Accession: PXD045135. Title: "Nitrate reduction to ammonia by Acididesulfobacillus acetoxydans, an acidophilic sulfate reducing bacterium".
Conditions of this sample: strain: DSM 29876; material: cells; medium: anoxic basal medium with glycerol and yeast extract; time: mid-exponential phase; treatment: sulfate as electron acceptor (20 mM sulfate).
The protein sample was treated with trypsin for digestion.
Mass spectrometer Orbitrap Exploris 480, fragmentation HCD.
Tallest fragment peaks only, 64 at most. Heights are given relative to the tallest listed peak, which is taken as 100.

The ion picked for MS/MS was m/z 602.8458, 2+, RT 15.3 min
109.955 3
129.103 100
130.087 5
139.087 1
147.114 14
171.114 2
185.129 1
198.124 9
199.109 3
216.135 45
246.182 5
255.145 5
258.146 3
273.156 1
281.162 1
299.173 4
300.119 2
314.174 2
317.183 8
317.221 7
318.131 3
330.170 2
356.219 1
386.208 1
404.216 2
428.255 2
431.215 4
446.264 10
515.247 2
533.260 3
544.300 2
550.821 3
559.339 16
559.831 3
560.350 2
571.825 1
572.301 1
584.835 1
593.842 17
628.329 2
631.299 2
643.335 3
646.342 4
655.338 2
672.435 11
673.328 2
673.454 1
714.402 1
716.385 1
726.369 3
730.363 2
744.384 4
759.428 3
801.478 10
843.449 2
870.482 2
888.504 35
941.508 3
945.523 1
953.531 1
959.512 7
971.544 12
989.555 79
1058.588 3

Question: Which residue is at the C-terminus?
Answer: Lysine (K).

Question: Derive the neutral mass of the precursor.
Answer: 1203.677 Da, found by subtracting 1.00728 from the m/z and multiplying the difference by 2.

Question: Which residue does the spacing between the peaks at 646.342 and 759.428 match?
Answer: Difference 113.086, in line with leucine or isoleucine (L/I) (residue mass 113.084).

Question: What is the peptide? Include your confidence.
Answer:
1) SKTSEIIEAVK | 0.99

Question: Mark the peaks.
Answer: 129.10 y1-18, 130.09 y1-17, 147.11 y1, 171.11 internal AV, 198.12 b2-18, 199.11 b2-17, 216.14 b2, 246.18 y2, 299.17 b3-18, 300.12 internal TSE-18, 314.17 internal IEA, 317.18 b3, 317.22 y3, 318.13 internal TSE, 330.17 internal SEI, 356.22 internal EII, 386.21 b4-18, 404.22 b4, 428.26 y4-18, 431.22 internal TSEI, 446.26 y4, 515.25 b5-18, 533.26 b5, 550.82 y10-17(2+), 559.34 y5, 593.84 precursor-18(2+), 628.33 b6-18, 646.34 b6, 672.44 y6, 759.43 b7, 801.48 y7, 888.50 y8, 941.51 b9-18, 959.51 b9, 971.54 y9-18, 989.56 y9, 1058.59 b10

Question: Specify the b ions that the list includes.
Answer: b2, b3, b4, b5, b6, b7, b9 and b10.

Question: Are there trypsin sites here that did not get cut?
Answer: 1 in total, after K2.